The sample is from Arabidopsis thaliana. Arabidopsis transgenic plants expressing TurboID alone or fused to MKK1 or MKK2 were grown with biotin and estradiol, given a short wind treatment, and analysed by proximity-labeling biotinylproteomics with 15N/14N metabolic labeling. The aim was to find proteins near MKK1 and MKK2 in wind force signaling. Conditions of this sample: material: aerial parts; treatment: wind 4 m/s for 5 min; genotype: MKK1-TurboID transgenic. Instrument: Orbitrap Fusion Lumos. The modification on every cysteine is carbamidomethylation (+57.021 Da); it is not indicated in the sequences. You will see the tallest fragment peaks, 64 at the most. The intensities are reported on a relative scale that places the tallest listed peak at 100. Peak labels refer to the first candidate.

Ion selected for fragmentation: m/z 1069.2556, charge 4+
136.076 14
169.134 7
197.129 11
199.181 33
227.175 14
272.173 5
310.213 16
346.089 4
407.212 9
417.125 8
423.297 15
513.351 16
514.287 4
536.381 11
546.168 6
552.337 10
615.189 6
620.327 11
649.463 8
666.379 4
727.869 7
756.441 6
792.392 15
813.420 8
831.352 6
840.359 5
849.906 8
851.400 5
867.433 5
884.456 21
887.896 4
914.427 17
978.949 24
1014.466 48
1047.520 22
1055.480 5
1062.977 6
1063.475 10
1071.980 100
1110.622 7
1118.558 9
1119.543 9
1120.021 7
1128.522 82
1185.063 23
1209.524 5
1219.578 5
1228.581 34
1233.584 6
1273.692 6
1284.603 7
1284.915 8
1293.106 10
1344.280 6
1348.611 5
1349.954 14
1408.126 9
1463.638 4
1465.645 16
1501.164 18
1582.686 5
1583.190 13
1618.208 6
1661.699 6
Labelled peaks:
m/z 136.076: immonium Y
m/z 169.134: internal PV-CO
m/z 197.129: internal PV
m/z 199.181: a2
m/z 227.175: b2
m/z 272.173: y2
m/z 310.213: internal IPV
m/z 346.089: internal DDD
m/z 417.125: internal ADDD
m/z 423.297: b4
m/z 513.351: y4
m/z 514.287: y8++
m/z 536.381: b5
m/z 552.337: internal PVLLE
m/z 620.327: y10++
m/z 649.463: b6
m/z 666.379: internal PVLLEN
m/z 727.869: y12++
m/z 756.441: y6
m/z 792.392: y13++
m/z 849.906: y14++
m/z 914.427: y15++
m/z 978.949: y16++
m/z 1014.466: y17++
m/z 1062.977: y18-H2O++
m/z 1063.475: y18-NH3++
m/z 1071.980: y18++
m/z 1110.622: b10
m/z 1120.021: y19-NH3++
m/z 1128.522: y19++
m/z 1185.063: y20++
m/z 1219.578: y21-H2O++
m/z 1228.581: y21++
m/z 1273.692: b11
m/z 1293.106: y22++
m/z 1349.954: y35+++
m/z 1408.126: y24++
m/z 1465.645: y25++
m/z 1501.164: y26++
m/z 1582.686: y27++
m/z 1583.190: y27++ iso1
m/z 1618.208: y28++
Assignment: LIPVLLENM[+15.9949]AYADDDESLLDAEEDESQPDRDQDLKPR 99%
Mods: oxidation on M9 | Calculated monoisotopic mass: 4272.9856 Da | Cleavages seen: 25 of 36 | Observed mass: 4272.993 Da | Order not shown by the fragments: P3-V4, E7-M9, S26-Q27, P28-D29, R30-D31, Q32-D33, L34-K35, P36-R37